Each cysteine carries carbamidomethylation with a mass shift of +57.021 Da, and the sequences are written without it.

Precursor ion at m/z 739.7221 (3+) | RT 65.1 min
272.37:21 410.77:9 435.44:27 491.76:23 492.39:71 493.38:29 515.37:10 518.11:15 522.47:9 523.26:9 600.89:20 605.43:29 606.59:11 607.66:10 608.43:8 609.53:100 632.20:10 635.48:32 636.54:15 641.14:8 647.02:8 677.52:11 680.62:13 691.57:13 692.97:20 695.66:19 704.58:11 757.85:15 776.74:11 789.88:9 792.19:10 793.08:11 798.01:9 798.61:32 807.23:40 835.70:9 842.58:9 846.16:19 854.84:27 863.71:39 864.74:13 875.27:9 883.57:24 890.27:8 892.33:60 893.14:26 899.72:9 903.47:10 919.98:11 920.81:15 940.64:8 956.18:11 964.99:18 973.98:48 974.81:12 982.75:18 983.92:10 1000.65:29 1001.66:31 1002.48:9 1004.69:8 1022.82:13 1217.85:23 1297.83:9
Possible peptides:
* HDGIVLYTTPSITDVLGYPR	0.99
Modified residues: none
Elemental formula: C101H157N25O31
Error: -1.5 ppm
Share of listed intensity explained: 56%
Cleavages seen: 11 of 19
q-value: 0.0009
Protein's organism: Drosophila melanogaster
Specificity: one end was not made by the enzyme
Explained peaks: 272.37 y2, 435.44 y3, 492.39 y4, 493.38 y4 13C, 522.47 b5, 605.43 y5, 606.59 y5 13C, 609.53 y11^2, 635.48 b6, 636.54 b6 13C, 704.58 y6, 757.85 b14^2, 792.19 y14^2, 798.61 b7, 807.23 b15^2, 854.84 b16-H2O^2, 863.71 b16^2, 892.33 b17^2, 899.72 b8, 973.98 b18^2, 1000.65 b9, 1217.85 y11, 1297.83 b12

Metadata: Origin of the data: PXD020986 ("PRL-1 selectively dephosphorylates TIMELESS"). Sample source (organism): Drosophila melanogaster. Recorded for this sample: strain: S2; material: cells, immunoprecipitated gel band. Cleavage enzyme: trypsin. Acquisition: CID on LTQ Orbitrap Elite. Fragments were measured at unit resolution, so match them within 0.5 m/z.